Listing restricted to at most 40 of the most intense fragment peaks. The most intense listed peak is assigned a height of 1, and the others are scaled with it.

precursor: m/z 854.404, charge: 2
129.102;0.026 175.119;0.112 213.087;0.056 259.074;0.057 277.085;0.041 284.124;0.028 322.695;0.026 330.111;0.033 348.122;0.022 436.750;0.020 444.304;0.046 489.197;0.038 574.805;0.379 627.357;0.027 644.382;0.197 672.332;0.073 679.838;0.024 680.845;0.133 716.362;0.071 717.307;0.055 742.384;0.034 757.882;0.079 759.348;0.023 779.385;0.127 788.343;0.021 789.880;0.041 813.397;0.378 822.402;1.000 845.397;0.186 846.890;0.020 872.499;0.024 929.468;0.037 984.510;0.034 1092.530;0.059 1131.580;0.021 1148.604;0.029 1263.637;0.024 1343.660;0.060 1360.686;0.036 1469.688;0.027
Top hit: EM[+15.9949]APDFELDAELRR
Estimated confidence: 99%
Modified residues: oxidation on M2
Protein's organism: Homo sapiens
Observed mass: 1706.793 Da
Peak labels: {"175.119": "y1", "213.087": "b2-CH4SO", "259.074": "b2-H2O", "277.085": "b2", "284.124": "b3-CH4SO", "330.111": "b3-H2O", "348.122": "b3", "436.750": "y7^2", "444.304": "y3", "489.197": "internal PDFE", "574.805": "y9^2", "627.357": "y5-NH3", "644.382": "y5", "672.332": "y11-NH3^2", "680.845": "y11^2", "716.362": "y12^2", "717.307": "internal PDFELD", "742.384": "y6-NH3", "757.882": "y13-CH4SO^2", "789.880": "y13^2", "822.402": "precursor-CH4SO^2", "845.397": "precursor-H2O^2", "872.499": "y7", "984.510": "y8-NH3", "1131.580": "y9-NH3", "1148.604": "y9", "1263.637": "y10", "1343.660": "y11-NH3", "1360.686": "y11", "1469.688": "b13-CH4SO"}

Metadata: Taxon: Homo sapiens. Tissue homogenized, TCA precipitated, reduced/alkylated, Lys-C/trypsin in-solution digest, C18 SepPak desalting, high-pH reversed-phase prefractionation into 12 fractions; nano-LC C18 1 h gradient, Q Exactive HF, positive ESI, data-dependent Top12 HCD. Recorded for this sample: material: right atrium biopsy; clinical group: mitral valve regurgitation; fraction: 10. The enzyme used for digestion was trypsin. Tandem mass spectra were obtained by HCD.